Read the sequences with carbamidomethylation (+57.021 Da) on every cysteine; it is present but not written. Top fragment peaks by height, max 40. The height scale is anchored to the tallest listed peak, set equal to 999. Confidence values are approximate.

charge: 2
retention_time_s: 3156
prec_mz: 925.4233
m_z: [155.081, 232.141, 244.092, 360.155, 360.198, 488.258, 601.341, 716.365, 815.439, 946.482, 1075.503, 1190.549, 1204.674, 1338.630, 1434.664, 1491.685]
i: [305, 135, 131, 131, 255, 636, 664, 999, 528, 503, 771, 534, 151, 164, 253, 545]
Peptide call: ATGEGPFDEMVDLGAGAGR
Estimated probability: 99%
PTMs: none | Chemical formula: C77H120N22O29S | Calculated monoisotopic mass: 1848.8312 Da | Precursor error: +0.4 ppm | Matched intensity: 95% | Bonds covered: 11 of 18 | Source protein: ArsR family/SAM-dependent transcriptional regulator (CCNA_02225, A0A0H3C9V6)
Peak identities:
m/z 155.081: b_2-H2O+
m/z 232.141: y_2+
m/z 244.092: GEG internal
m/z 360.155: PFD internal
m/z 360.198: y_4+
m/z 488.258: y_6+
m/z 601.341: y_7+
m/z 716.365: y_8+
m/z 815.439: y_9+
m/z 946.482: y_10+
m/z 1075.503: y_11+
m/z 1190.549: y_12+
m/z 1434.664: y_14+
m/z 1491.685: y_15+

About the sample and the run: The sample was obtained from Caulobacter vibrioides. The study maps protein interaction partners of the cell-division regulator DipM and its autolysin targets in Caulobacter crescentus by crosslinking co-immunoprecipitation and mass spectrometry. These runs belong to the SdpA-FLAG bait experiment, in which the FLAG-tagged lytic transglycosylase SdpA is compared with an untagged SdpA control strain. The proteins were cleaved with trypsin. Precursors were fragmented using HCD; instrument: Q Exactive Plus.